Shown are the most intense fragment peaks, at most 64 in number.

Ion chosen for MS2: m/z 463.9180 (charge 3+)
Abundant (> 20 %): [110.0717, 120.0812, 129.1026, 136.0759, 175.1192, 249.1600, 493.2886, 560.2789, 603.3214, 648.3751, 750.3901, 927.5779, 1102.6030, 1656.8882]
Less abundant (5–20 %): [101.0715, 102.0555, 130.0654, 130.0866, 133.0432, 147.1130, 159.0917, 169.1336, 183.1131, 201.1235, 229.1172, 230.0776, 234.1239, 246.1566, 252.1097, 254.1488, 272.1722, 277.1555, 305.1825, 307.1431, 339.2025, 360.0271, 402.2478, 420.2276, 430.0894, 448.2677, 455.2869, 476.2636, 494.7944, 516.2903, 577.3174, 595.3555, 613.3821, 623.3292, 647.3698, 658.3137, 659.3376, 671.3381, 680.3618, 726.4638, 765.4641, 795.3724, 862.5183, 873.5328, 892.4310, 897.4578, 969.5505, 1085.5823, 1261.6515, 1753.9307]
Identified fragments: imm(H) 110.07, imm(F) 120.08, y1 175.12, b3-NH3 339.20, y3 402.25, b4-NH3 476.26, b4 493.29, y4 516.29, y5 603.32, b5-NH3 623.33, y6 750.39, y7 897.46, y10 1261.65
Peptide matches:
- KLNHFFSNLNR (confidence 0.99)
PTMs: none; Calculated monoisotopic mass: 1388.7313 Da; Mass error: +0.6 ppm; Explained intensity: 33%; Protein: Uncharacterized protein (Tb09.211.1150, Q38E40); Residues whose order the peaks leave open: L2-H4, L9-N10

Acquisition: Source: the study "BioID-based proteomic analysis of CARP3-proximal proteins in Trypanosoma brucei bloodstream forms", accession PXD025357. Species sampled: Trypanosoma brucei. Recorded for this sample: material: cells; time: bloodstream form. Cleavage enzyme: trypsin. Note that the instrument was Q Exactive. Peaks come from MaxQuant's processed lists, in which most multiply charged fragments are given as 1+.